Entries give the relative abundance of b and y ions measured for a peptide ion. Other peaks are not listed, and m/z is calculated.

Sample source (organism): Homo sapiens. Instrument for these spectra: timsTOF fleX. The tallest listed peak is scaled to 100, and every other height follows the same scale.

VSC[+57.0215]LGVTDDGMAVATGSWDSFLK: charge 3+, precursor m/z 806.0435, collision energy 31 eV
460.222,100 (b4)
1206.513,90 (b12)
520.756,87 (y9(2+))
347.138,86 (b3)
616.312,83 (b6)
605.809,82 (y11(2+))
556.275,78 (y10(2+))
939.457,75 (y8)
900.909,71 (y17(2+))
494.297,65 (y4)
978.954,57 (y19(2+))
1111.542,53 (y10)
882.436,50 (y7)
517.244,47 (b5)
1035.496,43 (y20(2+))
832.387,41 (b8)
795.404,36 (y6)
1004.435,34 (b10)
1040.505,30 (y9)
717.360,28 (b7)
1305.581,26 (b13)
1210.610,19 (y11)
1135.476,17 (b11)
609.324,11 (y5)

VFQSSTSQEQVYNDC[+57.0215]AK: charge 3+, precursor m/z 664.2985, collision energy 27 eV
435.195,100 (y7(2+))
671.291,76 (y11(2+))
770.314,63 (y6)
869.382,60 (y7)
765.330,58 (y13(2+))
872.876,55 (y15(2+))
462.235,53 (b4)
607.250,51 (y5)
385.661,47 (y6(2+))
247.144,45 (b2)
375.203,45 (b3)
737.346,43 (b7)
549.267,31 (b5)
808.846,30 (y14(2+))
493.208,29 (y4)
994.448,24 (b9)
865.405,23 (b8)
499.224,20 (y8(2+))
1126.483,20 (y9)
1122.506,19 (b10)
627.775,18 (y10(2+))
997.441,13 (y8)
1221.575,12 (b11)

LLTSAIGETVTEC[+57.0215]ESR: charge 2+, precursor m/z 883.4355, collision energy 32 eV
981.431,100 (y8)
781.315,81 (y6)
880.383,81 (y7)
1167.495,68 (y10)
486.292,67 (b5)
985.556,61 (b10)
886.488,52 (b9)
599.376,50 (b6)
391.194,36 (y3)
551.224,32 (y4)
1110.473,11 (y9)

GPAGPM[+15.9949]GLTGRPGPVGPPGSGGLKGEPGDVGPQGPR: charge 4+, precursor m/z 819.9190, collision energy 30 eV
798.381,100 (b9)
1108.557,71 (b12)
929.974,65 (y20(2+))
1085.065,46 (b25(2+))
804.410,28 (y17(2+))
1085.056,26 (y24(2+))
1449.238,9 (y31(2+))

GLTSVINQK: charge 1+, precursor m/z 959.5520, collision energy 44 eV
458.261,100 (b5)
272.160,95 (b3)
389.214,62 (y3)
502.298,60 (y4)
688.399,52 (y6)
685.388,46 (b7)
813.446,42 (b8)
601.367,39 (y5)
571.345,32 (b6)
789.446,31 (y7)

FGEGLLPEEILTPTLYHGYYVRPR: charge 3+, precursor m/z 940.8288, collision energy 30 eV
617.329,100 (b6)
1159.121,64 (y19(2+))
1275.157,64 (b22(2+))
1102.579,55 (y18(2+))
391.161,48 (b4)
504.245,24 (b5)

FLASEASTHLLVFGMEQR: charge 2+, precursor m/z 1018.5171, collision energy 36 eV
619.309,100 (b6)
332.197,97 (b3)
807.388,86 (b8)
979.503,70 (y8)
866.419,58 (y7)
419.229,54 (b4)
1057.531,49 (b10)
620.282,44 (y5)
1416.752,42 (b13)
1417.726,35 (y12)

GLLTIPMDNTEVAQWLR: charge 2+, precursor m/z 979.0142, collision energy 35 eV
385.245,100 (b4)
673.378,88 (y5)
498.329,62 (b5)
1459.700,51 (y12)
1116.580,50 (y9)
1002.537,49 (y8)
901.489,29 (y7)

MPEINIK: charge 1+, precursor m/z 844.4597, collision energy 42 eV
698.354,100 (b6)
374.240,98 (y3)
471.227,87 (b4)
358.143,80 (b3)
585.270,68 (b5)
487.324,26 (y4)
713.419,23 (y6)
616.366,22 (y5)